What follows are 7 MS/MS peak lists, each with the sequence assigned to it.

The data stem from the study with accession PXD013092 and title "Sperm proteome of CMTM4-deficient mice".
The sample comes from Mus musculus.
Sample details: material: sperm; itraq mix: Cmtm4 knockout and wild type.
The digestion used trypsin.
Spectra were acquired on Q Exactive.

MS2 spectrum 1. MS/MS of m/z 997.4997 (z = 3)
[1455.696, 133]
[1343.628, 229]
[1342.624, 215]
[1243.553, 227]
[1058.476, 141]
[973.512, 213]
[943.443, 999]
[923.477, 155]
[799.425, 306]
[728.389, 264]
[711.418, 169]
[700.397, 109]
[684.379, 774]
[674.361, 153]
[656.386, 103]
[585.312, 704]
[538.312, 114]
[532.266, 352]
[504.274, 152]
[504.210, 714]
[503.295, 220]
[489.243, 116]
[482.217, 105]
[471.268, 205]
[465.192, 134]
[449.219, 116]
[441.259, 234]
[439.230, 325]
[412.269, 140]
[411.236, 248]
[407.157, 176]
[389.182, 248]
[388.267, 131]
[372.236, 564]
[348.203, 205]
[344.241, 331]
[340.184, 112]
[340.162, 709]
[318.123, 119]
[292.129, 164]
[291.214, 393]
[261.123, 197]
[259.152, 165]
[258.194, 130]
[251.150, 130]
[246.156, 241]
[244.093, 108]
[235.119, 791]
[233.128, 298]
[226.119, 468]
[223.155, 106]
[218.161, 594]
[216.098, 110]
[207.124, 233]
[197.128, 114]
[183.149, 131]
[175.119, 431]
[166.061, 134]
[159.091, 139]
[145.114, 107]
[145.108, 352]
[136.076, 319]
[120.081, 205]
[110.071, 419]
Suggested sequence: (+144.10)-TPQNVPYQDLPHLVNADGQYLFC(+57.02)R as its M+1 isotope
Match probability: 90%
Not ruled out: none
Calculated monoisotopic mass: 2988.4674 Da | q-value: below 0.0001
Interpreted peaks:
[1455.696, 133] y12
[1343.628, 229] y11 M+1
[1342.624, 215] y11
[1243.553, 227] y10
[1058.476, 141] y8
[973.512, 213] ?
[943.443, 999] y7
[923.477, 155] ?
[799.425, 306] ?
[728.389, 264] ?
[711.418, 169] ?
[700.397, 109] ?
[684.379, 774] b5
[674.361, 153] ?
[656.386, 103] a5
[585.312, 704] b4
[538.312, 114] ?
[532.266, 352] ?
[504.274, 152] ?
[504.210, 714] PYQD internal
[503.295, 220] ?
[489.243, 116] ?
[482.217, 105] y3
[471.268, 205] b3
[465.192, 134] y3-NH3
[449.219, 116] ?
[441.259, 234] ?
[439.230, 325] PQNV internal
[412.269, 140] ?
[411.236, 248] ?
[407.157, 176] YQD internal
[389.182, 248] PYQ internal
[388.267, 131] ?
[372.236, 564] ?
[348.203, 205] LPH internal
[344.241, 331] ?
[340.184, 112] ?
[340.162, 709] PQN internal
[318.123, 119] y2-NH3
[292.129, 164] ?
[291.214, 393] ?
[261.123, 197] ?
[259.152, 165] ?
[258.194, 130] ?
[251.150, 130] ?
[246.156, 241] b1
[244.093, 108] ADG internal
[235.119, 791] ?
[233.128, 298] ?
[226.119, 468] ?
[223.155, 106] ?
[218.161, 594] a1
[216.098, 110] ?
[207.124, 233] ?
[197.128, 114] ?
[183.149, 131] ?
[175.119, 431] y1
[166.061, 134] ?
[159.091, 139] ?
[145.114, 107] ?
[145.108, 352] whole tag
[136.076, 319] imm Y
[120.081, 205] imm F
[110.071, 419] imm H

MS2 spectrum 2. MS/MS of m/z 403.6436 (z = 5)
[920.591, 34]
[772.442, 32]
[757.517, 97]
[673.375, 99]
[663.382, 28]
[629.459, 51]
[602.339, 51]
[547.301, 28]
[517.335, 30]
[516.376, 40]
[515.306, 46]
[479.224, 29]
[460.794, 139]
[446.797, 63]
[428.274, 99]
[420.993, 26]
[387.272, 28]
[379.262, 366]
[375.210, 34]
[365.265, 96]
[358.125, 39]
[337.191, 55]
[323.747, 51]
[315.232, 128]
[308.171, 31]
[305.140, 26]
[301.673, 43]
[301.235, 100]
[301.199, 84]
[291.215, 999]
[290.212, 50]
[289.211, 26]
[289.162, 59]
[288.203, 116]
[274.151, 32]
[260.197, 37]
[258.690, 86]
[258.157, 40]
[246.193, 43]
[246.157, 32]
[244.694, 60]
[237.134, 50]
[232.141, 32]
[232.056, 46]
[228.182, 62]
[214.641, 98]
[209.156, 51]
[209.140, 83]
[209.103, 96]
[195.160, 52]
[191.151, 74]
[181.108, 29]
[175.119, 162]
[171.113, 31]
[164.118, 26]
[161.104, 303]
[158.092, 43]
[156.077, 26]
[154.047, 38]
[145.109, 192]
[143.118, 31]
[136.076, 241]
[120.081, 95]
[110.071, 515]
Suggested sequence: (+144.10)-K(+144.10)VIQYLAHVASSHK(+144.10) as its M+1 isotope
Match probability: 99%
Not ruled out: none
Calculated monoisotopic mass: 2012.1896 Da | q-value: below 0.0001
Interpreted peaks:
[920.591, 34] ?
[772.442, 32] y6
[757.517, 97] b4
[673.375, 99] y5
[663.382, 28] ?
[629.459, 51] b3
[602.339, 51] y4
[547.301, 28] ?
[517.335, 30] b6(2+)
[516.376, 40] b2
[515.306, 46] y3
[479.224, 29] ?
[460.794, 139] b5(2+)
[446.797, 63] ?
[428.274, 99] y2
[420.993, 26] ?
[387.272, 28] ?
[379.262, 366] b4(2+)
[375.210, 34] ?
[365.265, 96] ?
[358.125, 39] ?
[337.191, 55] y5(2+)
[323.747, 51] ?
[315.232, 128] b3(2+)
[308.171, 31] AHV internal
[305.140, 26] ?
[301.673, 43] y4(2+)
[301.235, 100] ?
[301.199, 84] ?
[291.215, 999] y1
[290.212, 50] ?
[289.211, 26] ?
[289.162, 59] ?
[288.203, 116] ?
[274.151, 32] ?
[260.197, 37] ?
[258.690, 86] b2(2+)
[258.157, 40] y3(2+)
[246.193, 43] ?
[246.157, 32] ?
[244.694, 60] ?
[237.134, 50] HV internal
[232.141, 32] ?
[232.056, 46] ?
[228.182, 62] ?
[214.641, 98] y2(2+)
[209.156, 51] b1(2+)
[209.140, 83] HV-CO internal
[209.103, 96] AH internal
[195.160, 52] ?
[191.151, 74] ?
[181.108, 29] AH-CO internal
[175.119, 162] ?
[171.113, 31] VA internal
[164.118, 26] ?
[161.104, 303] ?
[158.092, 43] ?
[156.077, 26] ?
[154.047, 38] ?
[145.109, 192] whole tag
[143.118, 31] VA-CO internal
[136.076, 241] imm Y
[120.081, 95] ?
[110.071, 515] imm H

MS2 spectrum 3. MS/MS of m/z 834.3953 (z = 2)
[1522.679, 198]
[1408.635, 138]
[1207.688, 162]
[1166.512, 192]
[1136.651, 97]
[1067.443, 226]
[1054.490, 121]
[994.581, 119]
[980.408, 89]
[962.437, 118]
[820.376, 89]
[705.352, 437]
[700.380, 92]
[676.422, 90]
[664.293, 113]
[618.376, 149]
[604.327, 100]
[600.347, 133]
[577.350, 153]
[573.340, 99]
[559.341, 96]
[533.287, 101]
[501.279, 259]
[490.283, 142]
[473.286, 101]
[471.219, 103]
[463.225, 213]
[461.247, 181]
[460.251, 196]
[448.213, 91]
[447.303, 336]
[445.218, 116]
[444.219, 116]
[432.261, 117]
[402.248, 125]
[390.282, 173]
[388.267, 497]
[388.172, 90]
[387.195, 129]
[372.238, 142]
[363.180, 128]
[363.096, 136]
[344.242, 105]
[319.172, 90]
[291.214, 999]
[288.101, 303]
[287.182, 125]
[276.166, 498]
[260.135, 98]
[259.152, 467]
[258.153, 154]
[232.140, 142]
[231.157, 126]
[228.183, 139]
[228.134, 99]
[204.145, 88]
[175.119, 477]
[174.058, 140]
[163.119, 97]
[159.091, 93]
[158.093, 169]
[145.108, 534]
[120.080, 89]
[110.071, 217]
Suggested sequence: (+144.10)-NLEVSC(+57.02)DLESGGSR as its M+1 isotope
Match probability: 99%
Not ruled out: none
Calculated monoisotopic mass: 1665.7750 Da | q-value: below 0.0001
Interpreted peaks:
[1522.679, 198] ?
[1408.635, 138] y13
[1207.688, 162] ?
[1166.512, 192] y11
[1136.651, 97] ?
[1067.443, 226] y10
[1054.490, 121] ?
[994.581, 119] ?
[980.408, 89] y9
[962.437, 118] b7
[820.376, 89] y8
[705.352, 437] y7
[700.380, 92] ?
[676.422, 90] ?
[664.293, 113] ?
[618.376, 149] ?
[604.327, 100] ?
[600.347, 133] b4
[577.350, 153] ?
[573.340, 99] ?
[559.341, 96] ?
[533.287, 101] ?
[501.279, 259] b3
[490.283, 142] ?
[473.286, 101] a3
[471.219, 103] ?
[463.225, 213] y5
[461.247, 181] ?
[460.251, 196] ?
[448.213, 91] ?
[447.303, 336] ?
[445.218, 116] y5-H2O
[444.219, 116] ?
[432.261, 117] ?
[402.248, 125] ?
[390.282, 173] ?
[388.267, 497] ?
[388.172, 90] ?
[387.195, 129] ?
[372.238, 142] b2
[363.180, 128] ?
[363.096, 136] SC(+57.02)D internal
[344.242, 105] a2
[319.172, 90] y3
[291.214, 999] ?
[288.101, 303] ?
[287.182, 125] ?
[276.166, 498] ?
[260.135, 98] ?
[259.152, 467] b1
[258.153, 154] ?
[232.140, 142] ?
[231.157, 126] a1
[228.183, 139] ?
[228.134, 99] ?
[204.145, 88] ?
[175.119, 477] y1
[174.058, 140] ?
[163.119, 97] ?
[159.091, 93] ?
[158.093, 169] y1-NH3
[145.108, 534] whole tag
[120.080, 89] ?
[110.071, 217] ?

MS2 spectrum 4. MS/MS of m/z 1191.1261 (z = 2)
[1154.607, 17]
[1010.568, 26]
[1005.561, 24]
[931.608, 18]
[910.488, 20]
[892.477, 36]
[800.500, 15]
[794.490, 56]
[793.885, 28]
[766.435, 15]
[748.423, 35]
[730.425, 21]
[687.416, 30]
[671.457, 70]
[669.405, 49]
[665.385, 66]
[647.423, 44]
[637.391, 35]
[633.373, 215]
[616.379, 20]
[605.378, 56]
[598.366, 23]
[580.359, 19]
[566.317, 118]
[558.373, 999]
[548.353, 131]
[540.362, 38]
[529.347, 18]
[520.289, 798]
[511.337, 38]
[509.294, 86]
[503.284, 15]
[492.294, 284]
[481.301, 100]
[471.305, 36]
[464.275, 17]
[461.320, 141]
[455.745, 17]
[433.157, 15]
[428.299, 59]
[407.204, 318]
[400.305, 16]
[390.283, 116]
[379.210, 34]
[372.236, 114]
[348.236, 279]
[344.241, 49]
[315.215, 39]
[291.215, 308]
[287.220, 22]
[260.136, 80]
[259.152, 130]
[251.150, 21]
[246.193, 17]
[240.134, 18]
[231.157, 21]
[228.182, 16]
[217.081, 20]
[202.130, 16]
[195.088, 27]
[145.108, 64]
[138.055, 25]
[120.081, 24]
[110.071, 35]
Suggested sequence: (+144.10)-NLHGVTGSLMTDTDFVSAVK(+144.10) as its M+1 isotope
Match probability: 99%
Not ruled out: none
Calculated monoisotopic mass: 2379.2348 Da | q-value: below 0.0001
Interpreted peaks:
[1154.607, 17] b10
[1010.568, 26] y8
[1005.561, 24] b9-H2O
[931.608, 18] ?
[910.488, 20] b8
[892.477, 36] b8-H2O
[800.500, 15] ?
[794.490, 56] y6
[793.885, 28] b14(2+)
[766.435, 15] b6
[748.423, 35] b6-H2O
[730.425, 21] ?
[687.416, 30] ?
[671.457, 70] ?
[669.405, 49] ?
[665.385, 66] b5
[647.423, 44] y5
[637.391, 35] a5
[633.373, 215] ?
[616.379, 20] ?
[605.378, 56] ?
[598.366, 23] ?
[580.359, 19] ?
[566.317, 118] b4
[558.373, 999] ?
[548.353, 131] y4
[540.362, 38] ?
[529.347, 18] ?
[520.289, 798] ?
[511.337, 38] ?
[509.294, 86] b3
[503.284, 15] ?
[492.294, 284] ?
[481.301, 100] a3
[471.305, 36] ?
[464.275, 17] ?
[461.320, 141] y3
[455.745, 17] ?
[433.157, 15] TDTD internal
[428.299, 59] ?
[407.204, 318] ?
[400.305, 16] ?
[390.283, 116] y2
[379.210, 34] ?
[372.236, 114] b2
[348.236, 279] ?
[344.241, 49] a2
[315.215, 39] ?
[291.215, 308] y1
[287.220, 22] ?
[260.136, 80] ?
[259.152, 130] b1
[251.150, 21] ?
[246.193, 17] ?
[240.134, 18] ?
[231.157, 21] a1
[228.182, 16] ?
[217.081, 20] ?
[202.130, 16] ?
[195.088, 27] ?
[145.108, 64] whole tag
[138.055, 25] ?
[120.081, 24] imm F
[110.071, 35] imm H

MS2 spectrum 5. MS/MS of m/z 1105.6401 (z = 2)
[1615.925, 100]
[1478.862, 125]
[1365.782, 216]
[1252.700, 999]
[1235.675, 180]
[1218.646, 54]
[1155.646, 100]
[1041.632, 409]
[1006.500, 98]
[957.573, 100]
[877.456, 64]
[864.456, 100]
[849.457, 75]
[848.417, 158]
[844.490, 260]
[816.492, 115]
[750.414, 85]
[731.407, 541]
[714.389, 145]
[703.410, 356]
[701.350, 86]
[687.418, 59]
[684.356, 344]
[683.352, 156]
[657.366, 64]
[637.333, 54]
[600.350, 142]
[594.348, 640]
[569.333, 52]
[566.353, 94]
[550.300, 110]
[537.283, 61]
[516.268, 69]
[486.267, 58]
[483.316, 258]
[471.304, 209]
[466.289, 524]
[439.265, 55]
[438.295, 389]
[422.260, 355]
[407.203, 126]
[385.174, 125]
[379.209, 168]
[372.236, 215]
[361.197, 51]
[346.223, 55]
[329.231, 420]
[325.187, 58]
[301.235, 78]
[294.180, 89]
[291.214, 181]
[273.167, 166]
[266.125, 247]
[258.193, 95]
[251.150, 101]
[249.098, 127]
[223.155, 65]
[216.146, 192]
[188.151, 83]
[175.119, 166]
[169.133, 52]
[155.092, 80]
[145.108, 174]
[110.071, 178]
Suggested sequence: (+144.10)-AIHQHLLPPVQQSLNTLR as its M+1 isotope
Match probability: 99%
Not ruled out: none
Calculated monoisotopic mass: 2208.2613 Da | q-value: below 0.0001
Interpreted peaks:
[1615.925, 100] y14
[1478.862, 125] y13
[1365.782, 216] y12
[1252.700, 999] y11
[1235.675, 180] y11-NH3
[1218.646, 54] ?
[1155.646, 100] y10
[1041.632, 409] ?
[1006.500, 98] ?
[957.573, 100] b7
[877.456, 64] ?
[864.456, 100] ?
[849.457, 75] ?
[848.417, 158] ?
[844.490, 260] b6
[816.492, 115] a6
[750.414, 85] ?
[731.407, 541] b5
[714.389, 145] ?
[703.410, 356] y6
[701.350, 86] ?
[687.418, 59] ?
[684.356, 344] ?
[683.352, 156] ?
[657.366, 64] ?
[637.333, 54] PPVQQS internal
[600.350, 142] ?
[594.348, 640] b4
[569.333, 52] ?
[566.353, 94] a4
[550.300, 110] PPVQQ internal
[537.283, 61] ?
[516.268, 69] IHQH internal
[486.267, 58] y4-NH3
[483.316, 258] ?
[471.304, 209] ?
[466.289, 524] b3
[439.265, 55] ?
[438.295, 389] a3
[422.260, 355] ?
[407.203, 126] ?
[385.174, 125] ?
[379.209, 168] IHQ internal
[372.236, 215] ?
[361.197, 51] ?
[346.223, 55] ?
[329.231, 420] b2
[325.187, 58] PVQ internal
[301.235, 78] a2
[294.180, 89] PPV internal
[291.214, 181] ?
[273.167, 166] ?
[266.125, 247] HQ internal
[258.193, 95] ?
[251.150, 101] IH internal
[249.098, 127] ?
[223.155, 65] IH-CO internal
[216.146, 192] b1
[188.151, 83] a1
[175.119, 166] y1
[169.133, 52] ?
[155.092, 80] ?
[145.108, 174] whole tag
[110.071, 178] imm H

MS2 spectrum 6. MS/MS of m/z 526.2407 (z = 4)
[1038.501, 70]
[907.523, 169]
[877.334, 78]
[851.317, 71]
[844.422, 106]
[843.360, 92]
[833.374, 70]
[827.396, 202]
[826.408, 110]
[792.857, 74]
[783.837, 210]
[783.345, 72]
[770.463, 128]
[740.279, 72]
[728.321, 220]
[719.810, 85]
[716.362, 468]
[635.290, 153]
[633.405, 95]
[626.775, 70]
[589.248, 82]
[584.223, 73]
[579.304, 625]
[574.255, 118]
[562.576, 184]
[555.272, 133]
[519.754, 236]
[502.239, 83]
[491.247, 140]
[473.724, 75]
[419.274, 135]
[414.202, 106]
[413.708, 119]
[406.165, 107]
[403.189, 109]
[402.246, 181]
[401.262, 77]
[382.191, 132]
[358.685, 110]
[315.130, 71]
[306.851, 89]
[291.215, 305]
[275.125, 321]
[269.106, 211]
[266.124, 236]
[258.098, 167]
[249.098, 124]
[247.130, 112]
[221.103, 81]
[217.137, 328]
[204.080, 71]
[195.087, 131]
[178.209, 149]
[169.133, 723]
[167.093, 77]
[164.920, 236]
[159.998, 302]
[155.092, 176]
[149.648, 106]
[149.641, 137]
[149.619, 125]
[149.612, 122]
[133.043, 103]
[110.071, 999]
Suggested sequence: LMHHQGEC(+57.02)AGHQHC(+57.02)QK(+144.10)
Match probability: 99%
Not ruled out: none
Calculated monoisotopic mass: 2100.9275 Da | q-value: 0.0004
Interpreted peaks:
[1038.501, 70] y7
[907.523, 169] ?
[877.334, 78] ?
[851.317, 71] ?
[844.422, 106] y5
[843.360, 92] ?
[833.374, 70] b7
[827.396, 202] y5-NH3
[826.408, 110] ?
[792.857, 74] ?
[783.837, 210] y12-NH3(2+)
[783.345, 72] y12-H2O(2+)
[770.463, 128] ?
[740.279, 72] ?
[728.321, 220] y11(2+)
[719.810, 85] y11-NH3(2+)
[716.362, 468] y4
[635.290, 153] y9(2+)
[633.405, 95] ?
[626.775, 70] y9-NH3(2+)
[589.248, 82] ?
[584.223, 73] ?
[579.304, 625] y3
[574.255, 118] y13(3+)
[562.576, 184] ?
[555.272, 133] y8(2+)
[519.754, 236] y7(2+)
[502.239, 83] ?
[491.247, 140] y6(2+)
[473.724, 75] ?
[419.274, 135] y2
[414.202, 106] y5-NH3(2+)
[413.708, 119] ?
[406.165, 107] MHH internal
[403.189, 109] ?
[402.246, 181] y2-NH3
[401.262, 77] y2-H2O
[382.191, 132] b3
[358.685, 110] y4(2+)
[315.130, 71] QGE internal
[306.851, 89] ?
[291.215, 305] y1
[275.125, 321] HH internal
[269.106, 211] MH internal
[266.124, 236] HQ internal
[258.098, 167] ?
[249.098, 124] ?
[247.130, 112] HH-CO internal
[221.103, 81] ?
[217.137, 328] a2
[204.080, 71] ?
[195.087, 131] GH internal
[178.209, 149] ?
[169.133, 723] ?
[167.093, 77] GH-CO internal
[164.920, 236] ?
[159.998, 302] ?
[155.092, 176] ?
[149.648, 106] ?
[149.641, 137] ?
[149.619, 125] ?
[149.612, 122] ?
[133.043, 103] imm C(cam)
[110.071, 999] imm H

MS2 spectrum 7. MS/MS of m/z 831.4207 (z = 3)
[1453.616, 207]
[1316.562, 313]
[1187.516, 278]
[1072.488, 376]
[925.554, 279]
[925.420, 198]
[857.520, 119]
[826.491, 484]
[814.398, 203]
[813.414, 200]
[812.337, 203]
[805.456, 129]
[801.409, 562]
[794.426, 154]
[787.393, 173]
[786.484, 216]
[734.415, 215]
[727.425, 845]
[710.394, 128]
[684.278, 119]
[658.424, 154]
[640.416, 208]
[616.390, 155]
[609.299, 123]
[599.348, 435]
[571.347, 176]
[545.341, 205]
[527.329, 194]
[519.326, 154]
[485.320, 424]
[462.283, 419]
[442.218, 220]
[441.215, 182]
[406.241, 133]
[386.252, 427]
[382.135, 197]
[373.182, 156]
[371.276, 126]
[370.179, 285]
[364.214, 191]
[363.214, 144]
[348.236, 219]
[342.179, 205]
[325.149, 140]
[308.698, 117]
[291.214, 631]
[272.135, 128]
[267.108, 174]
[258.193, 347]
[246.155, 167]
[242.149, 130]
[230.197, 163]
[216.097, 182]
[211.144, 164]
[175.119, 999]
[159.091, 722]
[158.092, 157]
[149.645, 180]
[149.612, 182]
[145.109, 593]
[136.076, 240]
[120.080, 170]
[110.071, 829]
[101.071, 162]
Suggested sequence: (+144.10)-LQVNQVVIHEDFIQSC(+57.02)FDR as its M+1 isotope
Match probability: 99%
Not ruled out: none
Calculated monoisotopic mass: 2490.2447 Da | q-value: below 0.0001
Interpreted peaks:
[1453.616, 207] y11
[1316.562, 313] y10
[1187.516, 278] y9
[1072.488, 376] y8
[925.554, 279] b7
[925.420, 198] y7
[857.520, 119] ?
[826.491, 484] b6
[814.398, 203] ?
[813.414, 200] ?
[812.337, 203] y6
[805.456, 129] ?
[801.409, 562] ?
[794.426, 154] ?
[787.393, 173] ?
[786.484, 216] ?
[734.415, 215] ?
[727.425, 845] b5
[710.394, 128] b11(2+)
[684.278, 119] y5
[658.424, 154] ?
[640.416, 208] ?
[616.390, 155] ?
[609.299, 123] ?
[599.348, 435] ?
[571.347, 176] ?
[545.341, 205] ?
[527.329, 194] ?
[519.326, 154] ?
[485.320, 424] b3
[462.283, 419] ?
[442.218, 220] ?
[441.215, 182] ?
[406.241, 133] ?
[386.252, 427] b2
[382.135, 197] HED internal
[373.182, 156] ?
[371.276, 126] ?
[370.179, 285] ?
[364.214, 191] ?
[363.214, 144] ?
[348.236, 219] ?
[342.179, 205] QVN internal
[325.149, 140] ?
[308.698, 117] ?
[291.214, 631] ?
[272.135, 128] y2-H2O
[267.108, 174] HE internal
[258.193, 347] b1
[246.155, 167] ?
[242.149, 130] IQ internal
[230.197, 163] a1
[216.097, 182] QS internal
[211.144, 164] ?
[175.119, 999] y1
[159.091, 722] ?
[158.092, 157] y1-NH3
[149.645, 180] ?
[149.612, 182] ?
[145.109, 593] whole tag
[136.076, 240] ?
[120.080, 170] imm F
[110.071, 829] imm H
[101.071, 162] imm Q